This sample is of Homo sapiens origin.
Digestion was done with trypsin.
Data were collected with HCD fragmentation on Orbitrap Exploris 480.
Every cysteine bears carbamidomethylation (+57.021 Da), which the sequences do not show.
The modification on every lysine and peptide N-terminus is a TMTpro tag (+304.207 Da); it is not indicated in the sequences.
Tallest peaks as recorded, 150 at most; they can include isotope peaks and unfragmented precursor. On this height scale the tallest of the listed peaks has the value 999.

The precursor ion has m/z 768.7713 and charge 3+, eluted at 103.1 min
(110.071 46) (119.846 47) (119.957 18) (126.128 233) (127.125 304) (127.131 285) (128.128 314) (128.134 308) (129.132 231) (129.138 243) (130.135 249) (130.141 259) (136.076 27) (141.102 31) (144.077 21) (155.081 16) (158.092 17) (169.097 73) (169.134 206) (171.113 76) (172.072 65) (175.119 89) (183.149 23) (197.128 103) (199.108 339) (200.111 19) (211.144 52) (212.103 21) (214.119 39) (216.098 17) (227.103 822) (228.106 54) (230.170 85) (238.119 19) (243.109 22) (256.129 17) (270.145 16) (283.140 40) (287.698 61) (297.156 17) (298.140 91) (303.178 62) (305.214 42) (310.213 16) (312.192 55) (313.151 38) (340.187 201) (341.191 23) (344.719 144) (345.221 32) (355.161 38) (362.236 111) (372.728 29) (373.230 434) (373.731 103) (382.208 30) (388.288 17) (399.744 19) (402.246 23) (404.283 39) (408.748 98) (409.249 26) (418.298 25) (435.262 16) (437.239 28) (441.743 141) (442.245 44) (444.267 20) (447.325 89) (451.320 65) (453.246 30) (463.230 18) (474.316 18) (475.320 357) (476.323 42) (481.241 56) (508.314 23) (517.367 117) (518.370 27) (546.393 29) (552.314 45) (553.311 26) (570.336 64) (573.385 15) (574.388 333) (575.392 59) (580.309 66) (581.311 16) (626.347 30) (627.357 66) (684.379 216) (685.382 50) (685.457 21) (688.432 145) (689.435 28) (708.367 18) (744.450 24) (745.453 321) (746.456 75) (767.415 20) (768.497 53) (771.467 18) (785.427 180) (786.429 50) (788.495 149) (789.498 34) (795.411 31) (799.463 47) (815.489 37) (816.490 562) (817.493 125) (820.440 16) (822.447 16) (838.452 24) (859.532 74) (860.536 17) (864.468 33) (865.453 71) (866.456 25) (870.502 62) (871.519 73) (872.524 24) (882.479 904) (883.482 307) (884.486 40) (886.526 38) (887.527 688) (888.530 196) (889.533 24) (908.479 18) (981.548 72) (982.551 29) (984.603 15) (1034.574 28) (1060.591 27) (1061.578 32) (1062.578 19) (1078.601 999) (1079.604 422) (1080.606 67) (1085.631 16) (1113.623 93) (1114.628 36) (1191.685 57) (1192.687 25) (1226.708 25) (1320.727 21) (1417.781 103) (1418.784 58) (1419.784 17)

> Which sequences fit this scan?
GIVNGAAPELPVPTGGPAVGAR (99%)

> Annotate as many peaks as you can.
- 175.119: y1 +R
- 303.178: y3 +GA
- 402.246: y4 +V
- 570.336: y6 +PA
- 627.357: y7 +G
- 684.379: y8 +G
- 785.427: y9 +T
- 882.479: y10 +P
- 441.743: y10^2
- 981.548: y11 +V
- 1078.601: y12 +P
- 1191.685: y13 +L
- 1320.727: y14 +E
- 1417.781: y15 +P
- 362.236: b1 +G
- 475.320: b2 +I
- 574.388: b3 +V
- 688.432: b4 +N
- 745.453: b5 +G
- 816.490: b6 +A
- 887.527: b7 +A
- 1113.623: b9 +PE
- 1226.708: b10 +L
- 158.092: y1-17
- 864.468: y10-18
- 865.453: y10-17
- 1060.591: y12-18
- 1061.578: y12-17
- 799.463: b6-17
- 870.502: b7-17
- 447.325: a2
- 546.393: a3
- 788.495: a6
- 859.532: a7
- 1085.631: a9
- 141.102: internal-AP-28
- 144.077: internal-NG-28
- 155.081: internal-GP
- 169.097: internal-AP
- 169.134: internal-PV-28
- 171.113: internal-AV
- 172.072: internal-NG
- 183.149: internal-LP-28
- 197.128: internal-PV
- 199.108: internal-PT
- 211.144: internal-LP
- 212.103: internal-GGP
- 214.119: internal-VN
- 216.098: internal-TGG
- 227.103: internal-PE
- 238.119: internal-PTG-18
- 243.109: internal-NGA
- 256.129: internal-PTG
- 283.140: internal-GGPA
- 297.156: internal-GAAP
- 298.140: internal-APE
- 310.213: internal-LPV
- 313.151: internal-PTGG
- 340.187: internal-PEL
- 437.239: internal-PELP
- 481.241: internal-PTGGPA
- 305.214: tag ion
- 126.128: reporter
- 127.125: reporter
- 127.131: reporter
- 128.128: reporter
- 128.134: reporter
- 129.132: reporter
- 129.138: reporter
- 130.135: reporter
- 130.141: reporter
- 200.111: internal-PT isotope
- 228.106: internal-PE isotope
- 341.191: internal-PEL isotope
- 442.245: y10^2 isotope
- 476.323: b2 isotope
- 575.392: b3 isotope
- 685.382: y8 isotope
- 689.435: b4 isotope
- 746.456: b5 isotope
- 786.429: y9 isotope
- 789.498: a6 isotope
- 817.493: b6 isotope
- 860.536: a7 isotope
- 866.456: y10-17 isotope
- 883.482: y10 isotope
- 884.486: y10 2nd isotope
- 888.530: b7 isotope
- 889.533: b7 2nd isotope
- 982.551: y11 isotope
- 1062.578: y12-17 isotope
- 1079.604: y12 isotope
- 1080.606: y12 2nd isotope
- 1114.628: b9 isotope
- 1192.687: y13 isotope
- 1418.784: y15 isotope
- 1419.784: y15 2nd isotope

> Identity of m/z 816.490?
Identity of m/z 816.490: b6 - the first 6 residues (GIVNGA), charge 1+.

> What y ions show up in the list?
y1, y3, y4, y6, y7, y8, y9, y10, y11, y12, y13, y14 and y15.

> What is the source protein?
V-type proton ATPase subunit B, brain isoform (ATP6V1B2, P21281), residues 8 to 29.

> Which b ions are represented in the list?
b1, b2, b3, b4, b5, b6, b7, b9 and b10.